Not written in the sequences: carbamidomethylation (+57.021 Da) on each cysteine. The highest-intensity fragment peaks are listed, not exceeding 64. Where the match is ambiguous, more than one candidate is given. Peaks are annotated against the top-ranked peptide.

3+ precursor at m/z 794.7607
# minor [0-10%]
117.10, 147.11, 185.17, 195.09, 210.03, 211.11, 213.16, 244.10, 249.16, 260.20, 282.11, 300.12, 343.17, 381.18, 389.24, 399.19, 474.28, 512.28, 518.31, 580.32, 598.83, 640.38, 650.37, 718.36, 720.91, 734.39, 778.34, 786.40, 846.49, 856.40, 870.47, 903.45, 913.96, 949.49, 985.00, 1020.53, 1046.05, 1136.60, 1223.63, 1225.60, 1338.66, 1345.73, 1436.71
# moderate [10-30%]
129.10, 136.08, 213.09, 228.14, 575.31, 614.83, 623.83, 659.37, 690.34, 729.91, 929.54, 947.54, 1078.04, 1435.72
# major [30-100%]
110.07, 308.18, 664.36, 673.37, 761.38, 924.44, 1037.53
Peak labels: 147.11 [y1], 260.20 [y2], 389.24 [y3], 575.31 [y5], 690.34 [y6], 761.38 [y7], 924.44 [y8], 1037.53 [y9], 1136.60 [y10], 1223.63 [y11], 1338.66 [y12], 1435.72 [y13], 718.36 [y13++], 308.18 [b3], 518.31 [b5], 846.49 [b8], 947.54 [b9], 474.28 [b9++], 580.32 [b11++], 623.83 [b12++], 1345.73 [b13], 673.37 [b13++], 729.91 [b14++], 129.10 [y1-H2O], 929.54 [b9-H2O], 614.83 [b12-H2O++], 664.36 [b13-H2O++], 720.91 [b14-H2O++], 185.17 [int(VI-CO)], 195.09 [int(GH)], 213.09 [int(PD)], 213.16 [int(VI)], 244.10 [int(ADG)], 282.11 [int(PDS-H2O)], 300.12 [int(PDS)], 399.19 [int(EATP)], 512.28 [int(PDSVI)], 640.38 [int(PIKEAT)], 110.07 [imm. H], 136.08 [imm. Y]
Putative IDs:
  IGHPIKEATPDSVIYADGEELK (0.90)
Elemental formula: C106H168N26O36 | Calculated monoisotopic mass: 2381.2115 Da | Share of listed intensity explained: 79% | Cleavages seen: 15 of 21 | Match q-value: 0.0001

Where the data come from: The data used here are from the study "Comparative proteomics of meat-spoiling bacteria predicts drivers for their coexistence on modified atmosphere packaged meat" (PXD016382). Recorded for this sample: material: bacterial cells; medium: meat simulation medium; time: exponential growth phase. Digestion: trypsin. Instrument used: Q Exactive HF-X. Fragmentation used: HCD.